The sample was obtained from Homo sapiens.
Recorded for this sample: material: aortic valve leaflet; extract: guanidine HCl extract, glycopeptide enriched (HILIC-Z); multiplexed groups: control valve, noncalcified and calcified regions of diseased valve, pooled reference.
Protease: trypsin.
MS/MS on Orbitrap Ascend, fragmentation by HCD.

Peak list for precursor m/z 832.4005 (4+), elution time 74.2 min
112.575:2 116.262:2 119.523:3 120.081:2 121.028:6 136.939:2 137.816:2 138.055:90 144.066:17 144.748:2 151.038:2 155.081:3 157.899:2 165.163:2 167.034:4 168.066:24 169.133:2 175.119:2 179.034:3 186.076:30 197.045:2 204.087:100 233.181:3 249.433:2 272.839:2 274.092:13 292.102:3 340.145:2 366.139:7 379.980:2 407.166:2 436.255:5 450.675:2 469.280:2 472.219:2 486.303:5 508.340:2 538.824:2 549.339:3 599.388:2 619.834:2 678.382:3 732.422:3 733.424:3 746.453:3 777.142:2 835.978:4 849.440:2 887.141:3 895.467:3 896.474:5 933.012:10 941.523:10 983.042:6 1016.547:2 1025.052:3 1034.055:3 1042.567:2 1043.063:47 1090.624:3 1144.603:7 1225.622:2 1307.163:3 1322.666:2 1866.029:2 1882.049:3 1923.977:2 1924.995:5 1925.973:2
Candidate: [TMTpro]-MIENGSLSFLPTLR carrying about 1445 Da of N-glycan of unsettled composition [probable]
Precursor neutral mass: 3325.573 Da
Fragment ions:
120.081  imm. F
138.055  ox HexNAc fragment
144.066  ox HexNAc fragment
168.066  ox HexNAc-2H2O
175.119  y1
186.076  ox HexNAc-H2O
204.087  ox HexNAc
366.139  ox HexHexNAc
436.255  b1
469.280  y4-NH3
486.303  y4
549.339  b2
599.388  y5
678.382  b3
746.453  y6
849.440  b5
941.523  Y0++
1043.063  Y1++
1090.624  y10
1144.603  Y2++
1225.622  Y3++
1882.049  Y0